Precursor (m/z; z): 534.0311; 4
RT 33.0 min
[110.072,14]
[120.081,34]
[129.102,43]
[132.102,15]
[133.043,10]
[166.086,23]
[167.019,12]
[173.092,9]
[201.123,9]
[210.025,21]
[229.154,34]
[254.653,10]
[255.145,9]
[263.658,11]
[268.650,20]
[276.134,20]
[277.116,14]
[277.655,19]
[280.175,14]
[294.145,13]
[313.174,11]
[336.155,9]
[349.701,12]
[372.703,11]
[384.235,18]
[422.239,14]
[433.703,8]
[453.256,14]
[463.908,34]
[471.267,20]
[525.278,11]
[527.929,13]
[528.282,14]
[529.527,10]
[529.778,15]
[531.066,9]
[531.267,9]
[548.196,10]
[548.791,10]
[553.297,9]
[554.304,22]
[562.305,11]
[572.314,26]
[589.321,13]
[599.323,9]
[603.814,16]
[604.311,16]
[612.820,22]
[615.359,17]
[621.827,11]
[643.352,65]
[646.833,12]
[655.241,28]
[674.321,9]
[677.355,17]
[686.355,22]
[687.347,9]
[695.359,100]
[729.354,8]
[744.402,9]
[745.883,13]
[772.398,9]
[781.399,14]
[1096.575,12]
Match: RINSTATPDQDRDKIKQF
Chance of being right: 99%
Modifications: none
Formula: C90H149N29O31
Monoisotopic mass: 2132.0974 Da
Precursor mass error: -1.0 ppm
Bonds covered: 10 of 17
From protein: STE20-like serine/threonine-protein kinase (SLK, Q9H2G2)
Residues: 1091-1108
Organism: Homo sapiens
Residues the ladder does not order: R1-N3, Q10-I15
Assigned peaks: 120.081 -> imm(F); 166.086 -> y1; 173.092 -> int TA; 276.134 -> y2-H2O; 277.116 -> y2-NH3; 277.655 -> b5-H2O^2; 294.145 -> y2; 313.174 -> b6-H2O^2; 372.703 -> b7^2; 384.235 -> b3; 422.239 -> y3; 453.256 -> b4-H2O; 463.908 -> y11^3; 471.267 -> b4; 529.527 -> p-H2O^4; 529.778 -> p-NH3^4; 554.304 -> b5-H2O; 572.314 -> b5; 589.321 -> y9^2; 615.359 -> a6; 643.352 -> b6; 646.833 -> y10^2; 686.355 -> y11-H2O^2; 695.359 -> y11^2; 744.402 -> b7; 745.883 -> y12^2; 772.398 -> y13-H2O^2; 781.399 -> y13^2

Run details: Material from Homo sapiens was analysed. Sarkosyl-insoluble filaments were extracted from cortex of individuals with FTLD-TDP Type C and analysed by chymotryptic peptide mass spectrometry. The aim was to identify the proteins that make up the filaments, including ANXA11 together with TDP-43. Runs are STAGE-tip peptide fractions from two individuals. Conditions of this sample: material: prefrontal cortex, sarkosyl-insoluble filament extract; clinical group: FTLD-TDP type C; extract: sarkosyl-insoluble, chymotrypsin digest; fraction: 2. Proteolysis: chymotrypsin. Spectra from Q Exactive Plus, fragmentation method HCD.